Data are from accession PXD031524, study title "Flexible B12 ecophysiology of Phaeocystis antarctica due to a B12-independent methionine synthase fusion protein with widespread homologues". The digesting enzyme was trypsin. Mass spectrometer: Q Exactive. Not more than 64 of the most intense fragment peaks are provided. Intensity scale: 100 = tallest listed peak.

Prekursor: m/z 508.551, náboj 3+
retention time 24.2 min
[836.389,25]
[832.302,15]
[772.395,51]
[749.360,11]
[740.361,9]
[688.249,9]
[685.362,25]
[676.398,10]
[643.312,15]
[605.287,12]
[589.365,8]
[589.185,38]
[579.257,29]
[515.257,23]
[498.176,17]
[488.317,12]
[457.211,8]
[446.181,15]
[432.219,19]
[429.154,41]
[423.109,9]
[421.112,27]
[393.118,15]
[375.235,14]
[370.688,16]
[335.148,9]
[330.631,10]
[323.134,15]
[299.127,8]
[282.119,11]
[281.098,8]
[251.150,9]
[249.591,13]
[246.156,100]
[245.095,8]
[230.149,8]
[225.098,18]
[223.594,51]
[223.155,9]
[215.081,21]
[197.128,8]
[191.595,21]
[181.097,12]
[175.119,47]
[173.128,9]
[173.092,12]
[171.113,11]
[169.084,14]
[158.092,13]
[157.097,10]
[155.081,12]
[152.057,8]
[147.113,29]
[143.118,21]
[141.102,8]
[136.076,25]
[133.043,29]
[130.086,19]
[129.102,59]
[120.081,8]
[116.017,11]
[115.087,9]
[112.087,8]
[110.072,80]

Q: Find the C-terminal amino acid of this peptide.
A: R = arginine.

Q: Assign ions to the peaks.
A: 246.156 is y2, 110.072 is Imm-H, 772.395 is y8-CH4SO, 175.119 is y1, 429.154 is b4, 589.185 is b5, 579.257 is y5, 133.043 is Imm-C(cam), 685.362 is y7-CH4SO, 836.389 is y8, 515.257 is y5-CH4SO, 215.081 is b4++, 432.219 is y4, 225.098 is b2, 832.302 is b8, 158.092 is y1-NH3, 181.097 is y3++, 282.119 is b3, 749.360 is y7, 688.249 is b6, 112.087 is Imm-R-NH3

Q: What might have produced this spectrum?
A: HSGM[+15.9949]C[+57.0215]VSGLM[+15.9949]ADAR, near certain